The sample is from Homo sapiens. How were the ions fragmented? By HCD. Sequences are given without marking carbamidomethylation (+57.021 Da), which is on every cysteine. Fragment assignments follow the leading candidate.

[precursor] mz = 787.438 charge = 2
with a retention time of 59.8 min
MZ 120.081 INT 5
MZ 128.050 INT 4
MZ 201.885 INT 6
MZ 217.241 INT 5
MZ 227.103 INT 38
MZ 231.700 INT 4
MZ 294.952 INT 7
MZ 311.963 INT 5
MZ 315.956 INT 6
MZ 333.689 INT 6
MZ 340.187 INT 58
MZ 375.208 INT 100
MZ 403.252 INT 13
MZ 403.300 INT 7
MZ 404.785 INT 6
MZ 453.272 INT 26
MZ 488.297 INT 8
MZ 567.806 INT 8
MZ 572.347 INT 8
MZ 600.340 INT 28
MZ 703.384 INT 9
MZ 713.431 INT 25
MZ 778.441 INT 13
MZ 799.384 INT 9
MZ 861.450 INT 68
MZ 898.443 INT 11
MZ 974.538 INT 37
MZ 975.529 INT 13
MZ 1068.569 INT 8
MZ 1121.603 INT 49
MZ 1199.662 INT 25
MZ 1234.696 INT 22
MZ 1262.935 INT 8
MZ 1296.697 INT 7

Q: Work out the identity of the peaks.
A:
- y3, 375.208
- y4, 488.297
- y7, 703.384
- y9, 861.450
- y10, 974.538
- y11, 1121.603
- y12, 1234.696
- b2, 227.103
- b3, 340.187
- b4, 453.272
- b5, 600.340
- b6, 713.431
- b12, 1199.662
- b11-H2O, 1068.569
- a5, 572.347
- precursor-H2O^2, 778.441
- Imm-F, 120.081

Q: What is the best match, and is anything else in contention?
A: PEIIFLGTGSAIPMK
P(correct): 99%
Could also be: none

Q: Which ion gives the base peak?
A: Identity of m/z 375.208: y3 - the last 3 residues (PMK), charge 1+.

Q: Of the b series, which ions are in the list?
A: b2, b3, b4, b5, b6 and b12.